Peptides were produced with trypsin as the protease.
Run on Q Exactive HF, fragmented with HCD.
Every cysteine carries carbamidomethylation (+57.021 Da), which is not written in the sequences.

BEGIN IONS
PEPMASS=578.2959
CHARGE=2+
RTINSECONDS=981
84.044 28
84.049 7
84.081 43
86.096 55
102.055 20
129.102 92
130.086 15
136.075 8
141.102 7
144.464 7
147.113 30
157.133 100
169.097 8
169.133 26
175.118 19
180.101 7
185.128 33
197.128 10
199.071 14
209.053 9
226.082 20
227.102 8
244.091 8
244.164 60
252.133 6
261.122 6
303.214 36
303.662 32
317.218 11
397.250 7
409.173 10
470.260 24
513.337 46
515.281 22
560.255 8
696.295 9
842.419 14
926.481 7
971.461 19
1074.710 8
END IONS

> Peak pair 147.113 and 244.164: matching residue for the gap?
The gap amounts to 97.051; the matching residue is proline (P) at residue mass 97.053.

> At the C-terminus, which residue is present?
Lysine, i.e. K.

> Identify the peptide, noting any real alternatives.
ALEDEKPEPK
Chance of being right: 0.99

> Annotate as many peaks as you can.
147.113 y_1
244.164 y_2
470.260 y_4
842.419 y_7
971.461 y_8
185.128 b_2
129.102 y_1-18
130.086 y_1-17
157.133 a_2
84.044 imm(E-18)
84.081 imm(K-17)
86.096 imm(L/I)
102.055 imm(E)

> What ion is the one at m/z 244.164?
The ion at m/z 244.164 is y_2, corresponding to the last 2 residues (PK), charge 1+.

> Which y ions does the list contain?
y1, y2, y4, y7 and y8.

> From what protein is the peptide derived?
Centrosomal protein of 78 kDa (CEP78, Q5JTW2, Homo sapiens), residues 579 to 588.